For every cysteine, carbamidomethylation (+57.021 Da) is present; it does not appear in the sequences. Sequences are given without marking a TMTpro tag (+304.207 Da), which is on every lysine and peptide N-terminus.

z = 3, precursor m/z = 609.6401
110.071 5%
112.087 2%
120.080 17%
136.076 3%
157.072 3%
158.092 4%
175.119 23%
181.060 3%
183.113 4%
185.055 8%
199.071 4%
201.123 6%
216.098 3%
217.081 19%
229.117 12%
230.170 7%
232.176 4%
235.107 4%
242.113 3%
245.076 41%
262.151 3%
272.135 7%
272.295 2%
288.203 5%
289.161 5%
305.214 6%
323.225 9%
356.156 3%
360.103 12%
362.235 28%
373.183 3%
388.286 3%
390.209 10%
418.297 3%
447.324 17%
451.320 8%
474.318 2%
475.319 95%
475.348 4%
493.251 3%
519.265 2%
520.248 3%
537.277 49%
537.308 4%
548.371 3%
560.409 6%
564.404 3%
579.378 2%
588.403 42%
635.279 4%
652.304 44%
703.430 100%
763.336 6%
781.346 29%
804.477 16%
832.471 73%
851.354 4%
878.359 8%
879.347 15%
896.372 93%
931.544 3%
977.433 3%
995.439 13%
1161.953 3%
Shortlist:
1. GLIDEVN(+0.98)Q(+0.98)DFTNR (confidence 0.99)
Mods: deamidation on N7 and deamidation on Q8; Monoisotopic mass: 1825.9019 Da; Bond coverage: 12 of 12
Fragment ions: Imm-R-NH3 (112.087); Imm-F (120.080); y1-NH3 (158.092); y1 (175.119); ID-CO internal (201.123); TN internal (216.098); DE-CO internal (217.081); ID internal (229.117); DE internal (245.076); y2-NH3 (272.135); y2 (289.161); whole tag (305.214); N(+0.98)Q(+0.98)D internal (360.103); b1 (362.235); y3-NH3 (373.183); y3 (390.209); a2 (447.324); b2 (475.319); y4-H2O (519.265); y4-NH3 (520.248); y4 (537.277); a3 (560.409); b3 (588.403); y5-NH3 (635.279); y5 (652.304); b4 (703.430); y6-H2O (763.336); y6 (781.346); a5 (804.477); b5 (832.471); y7-H2O (878.359); y7-NH3 (879.347); y7 (896.372); b6 (931.544); y8-H2O (977.433); y8 (995.439)

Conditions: Derived from Homo sapiens. Protease: trypsin. Instrument used: Orbitrap Exploris 480. Fragmentation used: HCD.